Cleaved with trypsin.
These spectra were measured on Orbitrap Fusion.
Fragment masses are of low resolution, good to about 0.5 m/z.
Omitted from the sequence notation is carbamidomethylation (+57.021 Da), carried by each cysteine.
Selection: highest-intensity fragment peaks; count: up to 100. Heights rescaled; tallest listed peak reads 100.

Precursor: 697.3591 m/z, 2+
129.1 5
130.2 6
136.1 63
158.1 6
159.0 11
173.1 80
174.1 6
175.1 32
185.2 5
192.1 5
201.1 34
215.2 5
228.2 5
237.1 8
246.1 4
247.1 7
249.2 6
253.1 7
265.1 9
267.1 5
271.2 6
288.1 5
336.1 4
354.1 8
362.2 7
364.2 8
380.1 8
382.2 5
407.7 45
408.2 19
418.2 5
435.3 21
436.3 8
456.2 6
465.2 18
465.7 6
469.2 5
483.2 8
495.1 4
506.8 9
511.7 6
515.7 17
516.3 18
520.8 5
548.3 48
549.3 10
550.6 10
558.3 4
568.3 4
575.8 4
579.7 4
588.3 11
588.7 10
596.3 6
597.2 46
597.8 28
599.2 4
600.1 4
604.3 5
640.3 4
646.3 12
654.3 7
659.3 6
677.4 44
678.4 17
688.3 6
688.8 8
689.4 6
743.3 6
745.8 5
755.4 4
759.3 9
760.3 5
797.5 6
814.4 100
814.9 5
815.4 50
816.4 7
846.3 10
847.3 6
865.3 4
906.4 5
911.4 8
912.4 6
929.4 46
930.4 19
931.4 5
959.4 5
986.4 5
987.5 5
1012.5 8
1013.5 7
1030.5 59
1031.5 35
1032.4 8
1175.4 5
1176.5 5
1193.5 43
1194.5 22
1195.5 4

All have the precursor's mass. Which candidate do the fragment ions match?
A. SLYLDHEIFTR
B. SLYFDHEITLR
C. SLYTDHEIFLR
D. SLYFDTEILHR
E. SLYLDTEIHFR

C
The b and y ion matches total 7 for A, 10 for B, 17 for C, 8 for D and 7 for E.

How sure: confident
Peak annotations: y1 175.1, y2 288.1, y3 435.3, y4 548.3, y5 677.4, y6 814.4, y6++ 407.7, y7 929.4, y8 1030.5, y8++ 516.3, y9 1193.5, y9++ 597.2, b2 201.1, b3 364.2, b4 465.2, b7 846.3, b8 959.4, y1-NH3 158.1, y2-NH3 271.2, y3-NH3 418.2, y5-H2O 659.3, y6-NH3 797.5, y7-H2O 911.4, y8-H2O 1012.5, y8-H2O++ 506.8, y9-NH3 1176.5, y9-H2O++ 588.3, a2 173.1, a3 336.1, immonium Y 136.1, y3 13C 436.3, y4 13C 549.3, y5 13C 678.4, b7 13C 847.3, y7 13C 930.4, y8 13C 1031.5, y9 13C 1194.5